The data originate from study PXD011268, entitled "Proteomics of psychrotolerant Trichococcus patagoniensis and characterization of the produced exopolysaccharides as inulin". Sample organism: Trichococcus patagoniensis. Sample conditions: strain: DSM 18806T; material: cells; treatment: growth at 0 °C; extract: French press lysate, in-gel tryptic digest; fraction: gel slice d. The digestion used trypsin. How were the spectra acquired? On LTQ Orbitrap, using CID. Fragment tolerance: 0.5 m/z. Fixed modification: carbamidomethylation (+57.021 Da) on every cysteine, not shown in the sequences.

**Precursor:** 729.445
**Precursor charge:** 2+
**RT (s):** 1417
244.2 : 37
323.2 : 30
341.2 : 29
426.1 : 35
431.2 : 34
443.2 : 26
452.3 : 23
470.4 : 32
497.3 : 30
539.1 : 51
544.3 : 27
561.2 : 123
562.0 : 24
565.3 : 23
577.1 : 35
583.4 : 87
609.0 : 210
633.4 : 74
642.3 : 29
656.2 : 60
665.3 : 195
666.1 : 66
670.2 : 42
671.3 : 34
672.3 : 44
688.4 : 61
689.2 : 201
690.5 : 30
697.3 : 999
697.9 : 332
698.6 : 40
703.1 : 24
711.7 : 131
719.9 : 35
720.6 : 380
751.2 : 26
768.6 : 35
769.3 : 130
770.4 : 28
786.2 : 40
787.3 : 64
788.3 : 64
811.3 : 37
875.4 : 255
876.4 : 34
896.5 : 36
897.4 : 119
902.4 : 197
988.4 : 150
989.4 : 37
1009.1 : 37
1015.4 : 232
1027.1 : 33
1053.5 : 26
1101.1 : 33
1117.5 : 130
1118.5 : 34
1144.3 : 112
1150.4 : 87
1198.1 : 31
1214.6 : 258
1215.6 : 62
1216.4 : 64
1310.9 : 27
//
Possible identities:
1. KLVELSVKGM(+15.99)LPK - secure, 99%
Calculated monoisotopic mass: 1456.8687 Da
Explained intensity: 44%
Bond coverage: 9 of 12
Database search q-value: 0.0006
From protein: Large ribosomal subunit protein uL13 (rplM, A0A2T5IHD5)
Position in protein: 100-112
Species: Trichococcus patagoniensis
Neutral mass: 1456.875 Da
Residues the ladder does not order: G9-L11, P12-K13
Identified fragments:
323.2,b3-H2O
341.2,b3
452.3,b4-H2O
561.2,y5
562.0,y5 isotope
565.3,b5-H2O
583.4,b5
609.0,y11 2+
642.3,a6
665.3,y12 2+
670.2,b6
672.3,y6-NH3
689.2,y6
720.6,precursor-H2O 2+
769.3,b7
875.4,y8
876.4,y8 isotope
897.4,b8
988.4,y9
989.4,y9 isotope
1117.5,y10
1118.5,y10 isotope
1214.6,b11
1215.6,b11 isotope